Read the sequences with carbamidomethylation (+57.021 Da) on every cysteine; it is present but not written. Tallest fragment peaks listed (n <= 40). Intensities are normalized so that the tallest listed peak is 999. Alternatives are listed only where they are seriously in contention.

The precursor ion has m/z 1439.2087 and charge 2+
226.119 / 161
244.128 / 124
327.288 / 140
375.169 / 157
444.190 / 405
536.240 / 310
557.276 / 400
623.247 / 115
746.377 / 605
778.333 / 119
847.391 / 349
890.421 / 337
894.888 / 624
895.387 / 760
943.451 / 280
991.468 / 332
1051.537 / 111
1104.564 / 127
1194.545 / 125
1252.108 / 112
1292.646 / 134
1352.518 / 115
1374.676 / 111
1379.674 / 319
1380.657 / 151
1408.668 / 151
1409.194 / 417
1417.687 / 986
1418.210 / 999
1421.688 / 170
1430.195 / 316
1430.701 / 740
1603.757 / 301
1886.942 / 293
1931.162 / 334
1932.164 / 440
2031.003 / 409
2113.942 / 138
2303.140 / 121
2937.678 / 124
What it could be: {"(carb)-SLMSISNAGSGLLSHSSTLTGSPIMEEK": "99%"}
Formula: C119H201N33O45S2
Monoisotopic mass: 2876.3896 Da
Precursor error: +4.6 ppm
Backbone bonds with an ion: 14 of 27
Taxon: Homo sapiens
Precursor neutral mass: 2876.403 Da
Residues whose order the peaks leave open: S1-L2, S4-I5, S6-N7, G9-S10, G11-L13, S14-H15, S17-T18, G21-S22, P23-I24, M25-K28
Peak annotations:
226.119 / 161 b2-H2O
244.128 / 124 b2
327.288 / 140 ?
375.169 / 157 b3
444.190 / 405 b4-H2O
536.240 / 310 y4
557.276 / 400 b5-H2O
623.247 / 115 ?
746.377 / 605 y6
778.333 / 119 ?
847.391 / 349 b8
890.421 / 337 y8
894.888 / 624 ?
895.387 / 760 ?
943.451 / 280 ?
991.468 / 332 b10
1051.537 / 111 y21++
1104.564 / 127 y10
1194.545 / 125 ?
1252.108 / 112 y25++
1292.646 / 134 y12
1352.518 / 115 ?
1374.676 / 111 ?
1379.674 / 319 y13
1380.657 / 151 ?
1408.668 / 151 ?
1409.194 / 417 ?
1417.687 / 986 ?
1418.210 / 999 ?
1421.688 / 170 ?
1430.195 / 316 p-H2O++
1430.701 / 740 p-NH3++
1603.757 / 301 y15
1886.942 / 293 b19
1931.162 / 334 ?
1932.164 / 440 ?
2031.003 / 409 y20
2113.942 / 138 ?
2303.140 / 121 y23
2937.678 / 124 ?

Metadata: The sample was prepared from Homo sapiens. Experimental condition: material: cell lysate tryptic digest; method: 1D RP UHPLC-MS/MS, 600 min gradient. The proteins had been digested by trypsin. Method used for fragmentation: HCD.